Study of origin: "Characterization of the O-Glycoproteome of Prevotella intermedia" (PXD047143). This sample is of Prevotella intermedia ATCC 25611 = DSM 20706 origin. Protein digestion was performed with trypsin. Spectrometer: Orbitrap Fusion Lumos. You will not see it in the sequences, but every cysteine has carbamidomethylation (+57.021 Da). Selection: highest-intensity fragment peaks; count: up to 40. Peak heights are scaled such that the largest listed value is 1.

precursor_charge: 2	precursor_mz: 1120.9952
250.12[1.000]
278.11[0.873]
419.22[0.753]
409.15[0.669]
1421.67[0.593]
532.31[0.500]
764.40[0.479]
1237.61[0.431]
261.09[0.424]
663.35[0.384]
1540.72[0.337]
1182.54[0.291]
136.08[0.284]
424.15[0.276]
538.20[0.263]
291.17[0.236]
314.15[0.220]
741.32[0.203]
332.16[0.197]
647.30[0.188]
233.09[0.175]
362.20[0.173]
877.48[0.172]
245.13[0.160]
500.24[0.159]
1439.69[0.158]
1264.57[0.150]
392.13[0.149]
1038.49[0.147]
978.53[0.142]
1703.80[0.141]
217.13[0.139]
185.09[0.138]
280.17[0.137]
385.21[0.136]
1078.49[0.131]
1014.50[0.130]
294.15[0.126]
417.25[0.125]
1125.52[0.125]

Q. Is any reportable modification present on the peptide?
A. Yes. Modification(s): oxidation on W7.

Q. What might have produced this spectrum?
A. NYMEYTW(+15.99)DGSTLTMLGAGSK - confident

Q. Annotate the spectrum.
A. a2 250.12, b2 278.11, y5 419.22, b3 409.15, y14-H2O 1421.67, y6 532.31, y8 764.40, y13 1237.61, b2-NH3 261.09, y7 663.35, y15 1540.72, imm(Y) 136.08, int(YME) 424.15, b4 538.20, y3 291.17, int(TM) 233.09, y4 362.20, y9 877.48, y14 1439.69, b3-NH3 392.13, y10 978.53, y16 1703.80

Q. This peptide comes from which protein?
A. Uncharacterized protein (CTI18_04975, A0A2G8IB51), residues 141 to 160 (other genes whose proteins hold it: 1).

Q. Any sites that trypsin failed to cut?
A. No site was missed.

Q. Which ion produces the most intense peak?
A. m/z 250.12 is assigned as a2, that is, the first 2 residues (NY), charge 1+, minus CO.

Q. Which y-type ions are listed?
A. y3, y4, y5, y6, y7, y8, y9, y10, y13, y14, y15 and y16.